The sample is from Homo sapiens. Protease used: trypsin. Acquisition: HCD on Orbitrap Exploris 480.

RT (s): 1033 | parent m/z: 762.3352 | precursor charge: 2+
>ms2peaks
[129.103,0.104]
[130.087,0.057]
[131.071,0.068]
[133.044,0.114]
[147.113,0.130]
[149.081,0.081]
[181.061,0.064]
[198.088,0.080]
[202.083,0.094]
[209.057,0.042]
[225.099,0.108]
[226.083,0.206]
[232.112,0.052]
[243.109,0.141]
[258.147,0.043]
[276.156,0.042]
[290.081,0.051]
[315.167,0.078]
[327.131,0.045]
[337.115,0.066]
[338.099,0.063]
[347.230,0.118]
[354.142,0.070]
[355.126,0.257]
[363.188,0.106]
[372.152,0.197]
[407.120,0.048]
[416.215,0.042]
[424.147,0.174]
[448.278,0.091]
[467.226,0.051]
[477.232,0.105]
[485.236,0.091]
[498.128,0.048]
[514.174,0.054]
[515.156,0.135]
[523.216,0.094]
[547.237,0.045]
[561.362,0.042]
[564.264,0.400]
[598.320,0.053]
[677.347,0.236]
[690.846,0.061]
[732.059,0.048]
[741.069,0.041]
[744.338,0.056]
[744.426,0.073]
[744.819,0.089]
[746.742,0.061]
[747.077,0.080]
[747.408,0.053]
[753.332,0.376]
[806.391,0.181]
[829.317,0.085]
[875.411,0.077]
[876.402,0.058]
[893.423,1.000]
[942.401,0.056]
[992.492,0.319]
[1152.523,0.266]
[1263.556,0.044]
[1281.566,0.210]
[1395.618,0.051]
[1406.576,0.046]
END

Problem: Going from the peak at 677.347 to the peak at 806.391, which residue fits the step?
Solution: The spacing of 129.044 matches glutamate (E), whose residue mass is 129.043.

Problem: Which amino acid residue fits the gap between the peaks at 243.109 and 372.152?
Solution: Gap 129.043: glutamate (E), residue mass 129.043.

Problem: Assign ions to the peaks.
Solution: 129.103 (y1-H2O); 130.087 (y1-NH3); 133.044 (immonium C(cam)); 147.113 (y1); 202.083 (int SN); 225.099 (b2-H2O); 226.083 (b2-NH3); 243.109 (b2); 258.147 (y2-H2O); 276.156 (y2); 290.081 (int EC[Carbamidomethyl]); 315.167 (int ISN); 354.142 (b3-H2O); 355.126 (b3-NH3); 363.188 (y3); 372.152 (b3); 477.232 (y4); 514.174 (b4-H2O); 515.156 (b4-NH3); 547.237 (y5-NH3); 564.264 (y5); 677.347 (y6); 753.332 (precursor-H2O^2+); 806.391 (y7); 829.317 (b7-H2O); 875.411 (y8-H2O); 876.402 (y8-NH3); 893.423 (y8); 942.401 (b8-H2O); 992.492 (y9); 1152.523 (y10); 1263.556 (y11-H2O); 1281.566 (y11); 1395.618 (y12)

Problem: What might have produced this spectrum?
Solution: QNEC[Carbamidomethyl]VSEISNSEK [99%]

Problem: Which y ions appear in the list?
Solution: y1, y2, y3, y4, y5, y6, y7, y8, y9, y10, y11 and y12.

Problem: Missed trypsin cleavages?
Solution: No missed cleavages.

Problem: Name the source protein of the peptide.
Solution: Centrosomal protein of 192 kDa (CEP192, Q8TEP8), residues 936 to 948.